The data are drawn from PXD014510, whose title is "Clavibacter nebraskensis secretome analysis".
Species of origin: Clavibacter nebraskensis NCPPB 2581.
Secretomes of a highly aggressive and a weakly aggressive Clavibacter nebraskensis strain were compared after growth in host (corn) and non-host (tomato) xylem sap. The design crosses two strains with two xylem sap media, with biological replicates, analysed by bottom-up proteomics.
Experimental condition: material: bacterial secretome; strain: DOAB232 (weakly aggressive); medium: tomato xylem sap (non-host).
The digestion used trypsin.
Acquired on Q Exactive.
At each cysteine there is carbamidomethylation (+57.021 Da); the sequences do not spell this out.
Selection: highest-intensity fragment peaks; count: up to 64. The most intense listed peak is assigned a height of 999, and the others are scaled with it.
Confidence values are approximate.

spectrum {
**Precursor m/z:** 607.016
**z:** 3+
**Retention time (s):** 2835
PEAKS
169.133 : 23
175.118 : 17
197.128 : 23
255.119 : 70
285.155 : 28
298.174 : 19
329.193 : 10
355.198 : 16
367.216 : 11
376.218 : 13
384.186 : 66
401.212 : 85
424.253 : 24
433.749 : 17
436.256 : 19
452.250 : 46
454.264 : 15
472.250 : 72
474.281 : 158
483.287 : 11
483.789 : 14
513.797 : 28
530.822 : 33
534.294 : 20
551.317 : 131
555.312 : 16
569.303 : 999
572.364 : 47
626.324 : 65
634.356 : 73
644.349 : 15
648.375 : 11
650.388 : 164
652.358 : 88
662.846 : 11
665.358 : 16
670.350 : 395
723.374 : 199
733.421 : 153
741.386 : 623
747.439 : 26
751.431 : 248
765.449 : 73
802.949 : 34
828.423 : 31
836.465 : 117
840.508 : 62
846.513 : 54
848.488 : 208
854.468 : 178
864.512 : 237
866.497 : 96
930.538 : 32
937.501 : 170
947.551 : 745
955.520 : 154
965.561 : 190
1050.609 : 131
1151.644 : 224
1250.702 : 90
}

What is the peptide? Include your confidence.
VPPGTVVTLTLATPAPER, near certain, 98%

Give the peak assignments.
y(5)	569.303
b(10)-H2O	947.551
y(7)	741.386
y(6)	670.350
b(8)	751.431
b(9)	864.512
y(11)-H2O	1151.644
y(7)-H2O	723.374
b(10)	965.561
y(8)	854.468
y(9)-H2O	937.501
b(7)	650.388
y(9)	955.520
b(8)-H2O	733.421
b(6)	551.317
y(8)-H2O	836.465
y(12)-H2O	1250.702
y(3)	401.212
y(4)	472.250
y(3)-NH3	384.186
b(9)-H2O	846.513
b(5)	452.250
y(16)-H2O^2+	802.949
y(5)^2+	285.155
a(5)	424.253
b(2)	197.128
a(2)	169.133
y(1)	175.118
int(PGTV)	355.198
int(PGTVVT)	555.312
int(PGTVV)	454.264

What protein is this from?
Hypothetical membrane protein (CMN_01200, A0AAI8ZHQ6), residues 353 to 370.

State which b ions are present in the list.
b2, b5, b6, b7, b8, b9 and b10.

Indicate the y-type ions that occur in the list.
y1, y3, y4, y5, y6, y7, y8 and y9.

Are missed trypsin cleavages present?
Missed sites: 0.